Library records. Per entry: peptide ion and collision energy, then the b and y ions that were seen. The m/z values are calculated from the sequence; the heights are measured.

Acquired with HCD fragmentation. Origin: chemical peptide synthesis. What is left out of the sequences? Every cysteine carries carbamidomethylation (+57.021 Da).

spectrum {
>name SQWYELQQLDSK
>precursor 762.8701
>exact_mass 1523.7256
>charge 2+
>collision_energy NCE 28
ProductMz	Rel. Int.	Annotation
147.11	50	y1
216.10	999	b2
234.14	210	y2
349.17	210	y3
402.18	360	b3
462.26	170	y4
565.24	80	b4
590.31	210	y5
655.32	170	y10++
694.28	70	b5
718.37	270	y6
807.37	50	b6
831.46	420	y7
935.43	30	b7
960.50	629	y8
1063.48	30	b8
1123.56	859	y9
1176.57	20	b9
1291.60	30	b10
1309.64	939	y10
}

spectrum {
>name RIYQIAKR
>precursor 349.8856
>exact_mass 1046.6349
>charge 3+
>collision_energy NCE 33
ProductMz	Rel. Int.	Annotation
175.12	999	y1
270.19	400	b2
303.21	190	y2
374.25	779	y3
433.26	629	b3
487.34	280	y4
561.31	430	b4
615.39	70	y5
}

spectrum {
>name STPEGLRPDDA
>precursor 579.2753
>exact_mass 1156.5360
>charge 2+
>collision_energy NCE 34
ProductMz	Rel. Int.	Annotation
189.09	140	b2
205.08	10	y2
417.16	80	y4
485.24	999	y9++
535.76	20	y10++
573.26	80	y5
686.35	50	y6
741.39	30	b7
743.37	679	y7
872.41	509	y8
969.46	480	y9
}

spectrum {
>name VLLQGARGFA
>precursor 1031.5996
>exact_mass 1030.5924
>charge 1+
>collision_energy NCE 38
ProductMz	Rel. Int.	Annotation
213.16	999	b2
237.12	40	y2
294.14	30	y3
326.24	230	b3
450.25	110	y4
454.30	80	b4
511.32	50	b5
521.28	70	y5
578.30	130	y6
706.36	70	y7
738.46	220	b7
795.48	50	b8
819.45	40	y8
942.55	50	b9
}

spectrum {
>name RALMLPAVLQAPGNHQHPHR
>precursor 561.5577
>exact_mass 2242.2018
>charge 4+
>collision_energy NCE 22
ProductMz	Rel. Int.	Annotation
341.71	109	b6++
360.51	65	y9+++
377.23	152	b7++
384.19	43	y10+++
409.23	22	y3
426.76	282	b8++
426.88	43	y11+++
464.57	217	y12+++
472.27	87	b4
483.30	195	b9++
497.60	65	y13+++
540.27	999	y9++
546.29	22	y4
547.33	65	b10++
553.63	369	y15+++
575.78	586	y10++
582.85	174	b11++
585.35	304	b5
639.81	673	y11++
696.36	521	y12++
745.89	152	y13++
753.44	369	b7
781.41	65	y14++
829.93	87	y15++
852.51	456	b8
965.60	87	b9
}

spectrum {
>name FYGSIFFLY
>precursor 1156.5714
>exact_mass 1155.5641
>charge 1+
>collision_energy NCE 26
ProductMz	Rel. Int.	Annotation
182.08	41	y1
295.17	233	y2
311.14	356	b2
368.16	479	b3
455.19	643	b4
568.28	602	b5
589.30	315	y4
702.39	55	y5
715.34	712	b6
846.44	41	y7
862.41	999	b7
975.50	712	b8
}

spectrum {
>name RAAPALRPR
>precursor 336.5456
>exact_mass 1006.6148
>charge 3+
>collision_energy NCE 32
ProductMz	Rel. Int.	Annotation
136.59	30	y2++
175.12	300	y1
198.62	20	b4++
214.64	10	y3++
228.15	90	b2
271.18	270	y4++
272.17	460	y2
299.18	999	b3
355.23	350	y6++
368.73	60	b7++
390.75	200	y7++
396.24	30	b4
417.26	20	b8++
426.26	430	y8++
428.27	20	y3
467.27	380	b5
541.36	30	y4
580.36	90	b6
612.39	40	y5
709.45	70	y6
780.48	10	y7
851.52	20	y8
}

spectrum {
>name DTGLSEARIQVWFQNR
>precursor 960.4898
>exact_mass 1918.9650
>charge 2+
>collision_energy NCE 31
ProductMz	Rel. Int.	Annotation
175.12	143	y1
564.29	48	y4
659.36	238	y10++
750.37	95	y5
849.44	48	y6
902.98	999	y15++
977.50	95	y7
1090.58	95	y8
1170.61	95	b11
1356.69	48	b12
}

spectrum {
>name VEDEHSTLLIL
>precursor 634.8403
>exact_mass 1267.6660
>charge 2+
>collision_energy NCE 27
ProductMz	Rel. Int.	Annotation
132.10	90	y1
229.12	20	b2
245.19	250	y2
456.21	50	b8++
512.75	100	b9++
569.29	30	b10++
610.25	20	b5
697.28	20	b6
798.33	40	b7
911.41	400	b8
1024.49	999	b9
1137.58	130	b10
}

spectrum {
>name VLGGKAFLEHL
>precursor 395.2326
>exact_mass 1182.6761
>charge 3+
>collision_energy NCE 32
ProductMz	Rel. Int.	Annotation
132.10	210	y1
213.16	529	b2
269.16	999	y2
398.20	350	y3
429.25	160	y7++
457.76	130	y8++
486.27	709	y9++
511.29	220	y4
542.81	250	y10++
658.36	490	y5
729.39	669	y6
971.53	80	y9
}

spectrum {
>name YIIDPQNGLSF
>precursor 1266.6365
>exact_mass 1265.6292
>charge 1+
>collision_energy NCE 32
ProductMz	Rel. Int.	Annotation
166.09	20	y1
253.12	80	y2
277.15	470	b2
366.20	10	y3
390.24	50	b3
505.27	310	b4
537.27	70	y5
602.32	50	b5
665.33	50	y6
730.38	100	b6
762.38	999	y7
844.42	50	b7
877.41	50	y8
901.44	220	b8
1014.53	80	b9
1101.56	30	b10
}

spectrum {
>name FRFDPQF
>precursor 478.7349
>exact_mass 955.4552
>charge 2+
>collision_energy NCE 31
ProductMz	Rel. Int.	Annotation
166.09	200	y1
283.64	70	b4++
304.18	50	b2
332.17	50	b5++
391.20	20	y3
451.25	30	b3
566.27	999	b4
663.32	110	b5
791.38	190	b6
}